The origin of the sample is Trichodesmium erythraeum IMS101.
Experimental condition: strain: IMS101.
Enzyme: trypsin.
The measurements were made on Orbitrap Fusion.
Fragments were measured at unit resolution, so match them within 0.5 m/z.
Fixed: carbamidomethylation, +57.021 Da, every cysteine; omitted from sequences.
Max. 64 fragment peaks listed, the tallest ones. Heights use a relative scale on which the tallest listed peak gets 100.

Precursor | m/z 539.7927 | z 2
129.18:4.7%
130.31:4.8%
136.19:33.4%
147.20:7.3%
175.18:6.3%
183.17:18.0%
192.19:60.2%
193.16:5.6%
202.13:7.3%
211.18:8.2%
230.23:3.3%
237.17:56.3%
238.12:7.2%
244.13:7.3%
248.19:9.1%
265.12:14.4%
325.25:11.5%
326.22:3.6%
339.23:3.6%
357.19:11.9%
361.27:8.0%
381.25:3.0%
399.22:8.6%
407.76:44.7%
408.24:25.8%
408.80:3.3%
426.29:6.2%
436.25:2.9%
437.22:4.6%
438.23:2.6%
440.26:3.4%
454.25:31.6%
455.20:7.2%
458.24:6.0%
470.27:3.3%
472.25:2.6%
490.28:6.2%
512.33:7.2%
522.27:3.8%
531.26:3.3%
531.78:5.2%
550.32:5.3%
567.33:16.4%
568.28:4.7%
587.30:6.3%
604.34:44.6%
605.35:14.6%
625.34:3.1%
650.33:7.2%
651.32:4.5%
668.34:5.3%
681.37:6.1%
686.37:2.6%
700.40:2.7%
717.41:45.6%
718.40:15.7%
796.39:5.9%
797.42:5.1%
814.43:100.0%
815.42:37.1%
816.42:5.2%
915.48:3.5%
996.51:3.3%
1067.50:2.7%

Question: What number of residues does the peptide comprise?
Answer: Residues: 9.

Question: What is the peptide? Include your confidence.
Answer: YTPLNELTK [0.99]

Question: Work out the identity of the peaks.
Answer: 814.43 is y7 | 237.17 is a2 | 717.41 is y6 | 407.76 is y7^2+ | 604.34 is y5 | 815.42 is y7 isotope | 718.40 is b6 | 605.35 is y5 isotope | 265.12 is b2 | 248.19 is y2 | 399.22 is y7-H2O^2+ or y7-NH3^2+ | 361.27 is y3 | 147.20 is y1 | 587.30 is y5-NH3 | 490.28 is y4 | 796.39 is y7-H2O | 129.18 is y1-H2O | 230.23 is y2-H2O | 472.25 is y4-H2O

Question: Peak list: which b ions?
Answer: b2 and b6.

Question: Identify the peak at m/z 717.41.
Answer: Peak at m/z 717.41, assigned y6: the last 6 residues (LNELTK), charge 1+.

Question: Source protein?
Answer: Carbamoyl phosphate synthase large chain (carB, Q110M4), residues 477 to 485.